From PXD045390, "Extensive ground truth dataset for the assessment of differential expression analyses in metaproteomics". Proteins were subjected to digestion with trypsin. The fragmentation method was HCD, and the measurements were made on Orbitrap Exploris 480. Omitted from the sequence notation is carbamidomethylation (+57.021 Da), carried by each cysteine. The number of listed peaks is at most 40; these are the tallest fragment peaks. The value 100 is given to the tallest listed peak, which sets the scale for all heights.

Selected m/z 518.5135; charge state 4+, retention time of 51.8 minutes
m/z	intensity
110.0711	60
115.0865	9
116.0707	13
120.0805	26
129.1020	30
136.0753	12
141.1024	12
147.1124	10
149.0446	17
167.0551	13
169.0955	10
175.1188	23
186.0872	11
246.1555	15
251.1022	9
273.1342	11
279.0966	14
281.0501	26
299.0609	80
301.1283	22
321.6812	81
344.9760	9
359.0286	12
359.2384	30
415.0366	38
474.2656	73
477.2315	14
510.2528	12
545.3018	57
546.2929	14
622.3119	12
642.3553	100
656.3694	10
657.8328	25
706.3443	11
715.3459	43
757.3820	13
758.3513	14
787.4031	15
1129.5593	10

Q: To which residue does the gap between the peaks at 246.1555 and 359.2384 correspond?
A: That is a gap of 113.0829, so it matches leucine or isoleucine (L/I) (residue mass 113.0841).

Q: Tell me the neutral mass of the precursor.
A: The expression (m/z − 1.00728) × 4 evaluates to 2070.025 Da.

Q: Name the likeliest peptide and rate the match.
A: HYYRPTKPEAADPADIAR (almost certain, 99%)

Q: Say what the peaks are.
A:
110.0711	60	H immonium
115.0865	9	unknown
116.0707	13	unknown
120.0805	26	unknown
129.1020	30	unknown
136.0753	12	Y immonium
141.1024	12	int(PA-28)
147.1124	10	unknown
149.0446	17	unknown
167.0551	13	unknown
169.0955	10	int(PA)
175.1188	23	y1
186.0872	11	unknown
246.1555	15	y2
251.1022	9	unknown
273.1342	11	a2
279.0966	14	unknown
281.0501	26	unknown
299.0609	80	unknown
301.1283	22	b2
321.6812	81	y6^2
344.9760	9	unknown
359.0286	12	unknown
359.2384	30	y3
415.0366	38	unknown
474.2656	73	y4
477.2315	14	b12^3
510.2528	12	unknown
545.3018	57	y5
546.2929	14	unknown
622.3119	12	b10^2
642.3553	100	y6
656.3694	10	unknown
657.8328	25	b11^2
706.3443	11	b12-18^2
715.3459	43	b12^2
757.3820	13	y7
758.3513	14	unknown
787.4031	15	unknown
1129.5593	10	unknown